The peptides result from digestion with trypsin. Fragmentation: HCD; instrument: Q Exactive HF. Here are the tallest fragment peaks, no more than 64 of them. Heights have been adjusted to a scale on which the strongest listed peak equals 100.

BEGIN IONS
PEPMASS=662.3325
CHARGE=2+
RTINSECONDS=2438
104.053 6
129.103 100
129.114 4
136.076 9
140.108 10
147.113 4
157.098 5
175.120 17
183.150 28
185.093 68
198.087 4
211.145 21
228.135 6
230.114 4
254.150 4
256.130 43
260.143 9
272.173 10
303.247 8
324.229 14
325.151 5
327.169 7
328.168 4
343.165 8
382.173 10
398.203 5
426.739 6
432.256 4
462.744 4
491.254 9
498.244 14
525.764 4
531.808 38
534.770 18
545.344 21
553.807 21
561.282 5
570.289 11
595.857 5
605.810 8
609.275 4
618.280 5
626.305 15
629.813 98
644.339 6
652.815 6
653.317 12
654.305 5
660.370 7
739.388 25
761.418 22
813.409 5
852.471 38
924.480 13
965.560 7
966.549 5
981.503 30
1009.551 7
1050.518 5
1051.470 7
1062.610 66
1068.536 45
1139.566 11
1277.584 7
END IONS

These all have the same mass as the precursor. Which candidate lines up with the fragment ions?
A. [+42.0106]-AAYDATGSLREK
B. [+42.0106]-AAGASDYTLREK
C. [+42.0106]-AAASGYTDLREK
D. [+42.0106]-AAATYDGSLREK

[+42.0106]-AAASGYTDLREK, choice C.

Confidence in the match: very high
Assigned peaks: y1-H2O (129.103), imm R (129.114), imm Y (136.076), y1 (147.113), a2 (157.098), b2 (185.093), a3 (228.135), internal-AAS (230.114), b3 (256.130), b4-H2O (325.151), b4 (343.165), b5-H2O (382.173), y3 (432.256), y7++ (462.744), y8++ (491.254), y9-H2O++ (525.764), y9++ (534.770), y4 (545.344), y10-H2O++ (561.282), y10++ (570.289), y11++ (605.810), y5 (660.370), y6 (761.418), y7 (924.480), y8 (981.503), y9-H2O (1050.518), y9 (1068.536), y10 (1139.566)